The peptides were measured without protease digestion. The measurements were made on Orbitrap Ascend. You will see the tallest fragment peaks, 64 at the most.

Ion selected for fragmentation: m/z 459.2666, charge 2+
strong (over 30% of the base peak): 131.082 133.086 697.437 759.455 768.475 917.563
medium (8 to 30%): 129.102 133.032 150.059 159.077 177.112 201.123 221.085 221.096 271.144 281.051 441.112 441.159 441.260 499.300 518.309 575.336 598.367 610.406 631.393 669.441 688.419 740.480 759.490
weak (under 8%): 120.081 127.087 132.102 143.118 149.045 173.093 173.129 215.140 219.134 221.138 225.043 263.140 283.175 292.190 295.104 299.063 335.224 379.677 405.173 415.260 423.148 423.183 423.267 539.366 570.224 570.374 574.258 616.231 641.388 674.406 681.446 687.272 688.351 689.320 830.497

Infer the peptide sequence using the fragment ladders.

A precursor at m/z 459.2666 with charge 2+ means a neutral mass of 916.519 Da.

y ladder as read from the C-terminus, with water plus a proton (19.018) as the base:
y1 150.059: +131.041 = M
y2 221.096: +71.037 = A
y? 575.336: +354.240 = a gap of unknown composition
y? 688.419: +113.083 = L/I
y? 759.455: +71.036 = A
y? 830.497: +71.042 = A
From the last y ion to the whole peptide (MH+): 87.03 = S

b series | from N-terminus | start H+ (1.007):
b2 159.077: +158.070 = a mass that would fit A + S, or G + T
b? 499.300: +340.223 = a gap of unknown composition
b? 598.367: +99.067 = V
b? 697.437: +99.070 = V
b? 768.475: +71.038 = A
Subtracting water and the last b ion from MH+: 131.04 = M

Joining the ladders at b 499.300 and y 575.336: 156.10 = R

The matched peptide reads SAALRVVAM and has a calculated mass of 916.516 Da. Telling L from I takes more than these masses.

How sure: secure, 99%
Assigned peaks: 131.082: a2+, 150.059: y1+, 159.077: b2+, 221.096: y2+, 499.300: b5+, 570.374: a6+, 575.336: y5+, 598.367: b6+, 669.441: a7+, 688.419: y6+, 697.437: b7+, 740.480: a8+, 759.455: y7+, 768.475: b8+, 830.497: y8+